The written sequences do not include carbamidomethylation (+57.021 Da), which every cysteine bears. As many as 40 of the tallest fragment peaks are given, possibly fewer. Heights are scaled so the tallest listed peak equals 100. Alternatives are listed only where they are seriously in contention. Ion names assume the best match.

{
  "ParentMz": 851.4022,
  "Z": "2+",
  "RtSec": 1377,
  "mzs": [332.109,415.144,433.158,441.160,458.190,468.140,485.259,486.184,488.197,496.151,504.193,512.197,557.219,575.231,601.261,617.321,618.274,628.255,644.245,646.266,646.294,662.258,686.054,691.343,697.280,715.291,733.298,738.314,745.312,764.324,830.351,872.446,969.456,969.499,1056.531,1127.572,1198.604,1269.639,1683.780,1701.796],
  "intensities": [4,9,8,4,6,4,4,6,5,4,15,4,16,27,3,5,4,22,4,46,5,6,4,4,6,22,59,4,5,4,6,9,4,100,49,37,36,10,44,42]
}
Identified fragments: 969.499 -> y9, 733.298 -> b8, 1056.531 -> y10, 646.266 -> b7, 1701.796 -> prec, 1127.572 -> y11, 1198.604 -> y12, 575.231 -> b6, 715.291 -> b8-H2O, 628.255 -> b7-H2O, 557.219 -> b6-H2O, 504.193 -> b5, 1269.639 -> y13, 415.144 -> b4-H2O, 872.446 -> y8, 433.158 -> b4, 486.184 -> b5-H2O, 830.351 -> b9, 617.321 -> y5, 332.109 -> b3, 618.274 -> a7
Ranking:
  SEDTAAASPPASAEELR, probability 0.99
Elemental formula: C69H112N20O30
Share of listed intensity explained: 81%
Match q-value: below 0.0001
Protein match: Transcriptional regulator IolR (iolR, A0A0H3C954)
Species: Caulobacter vibrioides
Order not shown by the fragments: S1-D3, P10-S12, A13-R17

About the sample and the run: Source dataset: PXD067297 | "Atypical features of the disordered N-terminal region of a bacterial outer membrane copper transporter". The sample comes from Caulobacter vibrioides NA1000. Conditions of this sample: strain: NA1000; medium: PYE. The protein sample was treated with trypsin for digestion. The spectra were recorded on timsTOF Pro.